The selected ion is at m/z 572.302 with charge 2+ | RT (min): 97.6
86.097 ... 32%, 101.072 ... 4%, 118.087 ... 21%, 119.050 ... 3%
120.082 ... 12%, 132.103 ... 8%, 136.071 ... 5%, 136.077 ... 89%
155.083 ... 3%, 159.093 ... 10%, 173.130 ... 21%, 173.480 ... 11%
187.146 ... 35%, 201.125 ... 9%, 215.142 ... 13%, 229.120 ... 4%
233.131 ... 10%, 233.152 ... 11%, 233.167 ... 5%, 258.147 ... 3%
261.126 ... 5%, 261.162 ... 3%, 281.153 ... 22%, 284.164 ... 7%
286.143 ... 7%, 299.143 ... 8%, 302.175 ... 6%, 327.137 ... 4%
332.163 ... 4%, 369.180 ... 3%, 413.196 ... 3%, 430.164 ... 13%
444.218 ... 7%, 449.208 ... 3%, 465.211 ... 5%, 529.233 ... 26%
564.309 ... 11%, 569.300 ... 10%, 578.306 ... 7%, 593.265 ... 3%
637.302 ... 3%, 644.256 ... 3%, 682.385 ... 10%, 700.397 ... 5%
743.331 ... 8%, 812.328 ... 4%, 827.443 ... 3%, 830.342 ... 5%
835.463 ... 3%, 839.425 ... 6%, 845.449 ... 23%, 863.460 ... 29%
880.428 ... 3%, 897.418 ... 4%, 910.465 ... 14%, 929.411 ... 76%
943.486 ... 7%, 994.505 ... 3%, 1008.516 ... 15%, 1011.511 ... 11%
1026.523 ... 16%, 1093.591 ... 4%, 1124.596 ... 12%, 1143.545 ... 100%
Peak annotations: 118.087: y1 +V; 281.153: y2 +Y; 444.218: y3 +Y; 943.486: y8; 201.125: b2 +SL; 302.175: b3 +T; 700.397: b7; 863.460: b8 +Y; 1026.523: b9 +Y; 284.164: b3-H2O; 569.300: b6-H2O; 682.385: b7-H2O; 845.449: b8-H2O; 1008.516: b9-H2O; 173.130: a2; 835.463: a8; 286.143: int IDG; 449.208: int DGIY; 86.097: immonium L/I; 136.077: immonium Y
Peptide: SLTIDGIYYV [firm, 99%]
Mods: none; Share of listed intensity explained: 41%; Source protein: ATP-dependent RNA helicase DHX8 (DHX8, Q14562); Protein's organism: Homo sapiens; Measured neutral mass: 1142.589 Da; Order taken from the database: S1-L2, I4-I7

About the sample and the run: Sample source (organism): Homo sapiens. Sample conditions: run type: fraction series; strain: SK-N-MC expressing HLA-A*02:01; material: cells; health: Ewing sarcoma; treatment: untreated; extract: HLA class I peptides (bb7.2 immunoprecipitation); fraction: 1. No protease was added before measurement. Source instrument: Orbitrap Fusion.